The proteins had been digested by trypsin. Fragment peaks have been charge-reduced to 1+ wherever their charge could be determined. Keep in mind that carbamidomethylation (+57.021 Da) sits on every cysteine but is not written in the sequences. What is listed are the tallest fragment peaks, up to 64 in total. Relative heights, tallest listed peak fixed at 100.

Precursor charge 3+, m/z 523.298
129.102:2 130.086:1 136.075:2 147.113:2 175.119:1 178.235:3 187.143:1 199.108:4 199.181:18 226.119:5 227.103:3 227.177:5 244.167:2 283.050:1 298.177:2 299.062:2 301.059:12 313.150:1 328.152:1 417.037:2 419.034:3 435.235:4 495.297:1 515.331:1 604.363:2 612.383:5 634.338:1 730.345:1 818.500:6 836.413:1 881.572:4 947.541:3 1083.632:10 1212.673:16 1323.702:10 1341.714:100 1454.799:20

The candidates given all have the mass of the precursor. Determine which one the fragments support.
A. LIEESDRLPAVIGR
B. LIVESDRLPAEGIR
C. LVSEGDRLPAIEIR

A, namely LIEESDRLPAVIGR.

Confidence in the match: confident, 99%
Annotated peaks: 175.119 y1 | 515.331 y5 | 612.383 y6 | 881.572 y8 | 1083.632 y10 | 1212.673 y11 | 1341.714 y12 | 1454.799 y13 | 227.177 b2 | 1323.702 y12-H2O | 199.181 a2